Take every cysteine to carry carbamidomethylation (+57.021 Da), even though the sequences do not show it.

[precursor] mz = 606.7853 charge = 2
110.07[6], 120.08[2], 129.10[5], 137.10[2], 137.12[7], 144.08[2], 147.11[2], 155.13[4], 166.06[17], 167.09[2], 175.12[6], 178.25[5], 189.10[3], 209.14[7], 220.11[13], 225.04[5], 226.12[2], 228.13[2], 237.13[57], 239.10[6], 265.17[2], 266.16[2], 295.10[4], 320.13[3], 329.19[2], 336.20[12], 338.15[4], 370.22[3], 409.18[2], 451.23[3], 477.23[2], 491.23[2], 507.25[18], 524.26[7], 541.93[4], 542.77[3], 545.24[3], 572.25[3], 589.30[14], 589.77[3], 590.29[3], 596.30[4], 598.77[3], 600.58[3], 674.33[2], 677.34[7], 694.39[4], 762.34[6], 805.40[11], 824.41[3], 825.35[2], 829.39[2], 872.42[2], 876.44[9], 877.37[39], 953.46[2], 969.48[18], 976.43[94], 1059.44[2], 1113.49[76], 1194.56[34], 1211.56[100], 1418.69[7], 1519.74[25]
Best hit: VHVDCMTSQK(+8)
ID confidence: confident
Modified residues: a heavy SILAC label on K10
Formula: C42[13C]6H81N13[15N]2O17S2
Matched intensity: 45%
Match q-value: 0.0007
Taxon: Homo sapiens
Residues the ladder does not order: C5-T7, S8-Q9
Assignments:
155.13,y1
370.22,y3
762.34,y6
877.37,y7
976.43,y8
1113.49,y9
237.13,b2
336.20,b3
451.23,b4
137.12,y1-H2O
265.17,y2-H2O
266.16,y2-NH3
825.35,b7-H2O
209.14,a2
110.07,imm. H

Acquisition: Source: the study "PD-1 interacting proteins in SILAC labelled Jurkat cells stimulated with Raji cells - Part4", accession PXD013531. Sample: Homo sapiens. Sample conditions: strain: Jurkat T cells with heavy-labelled Raji B cells; material: PD-1-OST affinity-purified complexes from cell lysate; extract: Strep-Tactin affinity purification. Digestion was done with trypsin. Which instrument? Orbitrap Fusion Lumos. Processing: isotope clusters collapsed and converted to charge 1; other peaks left as measured.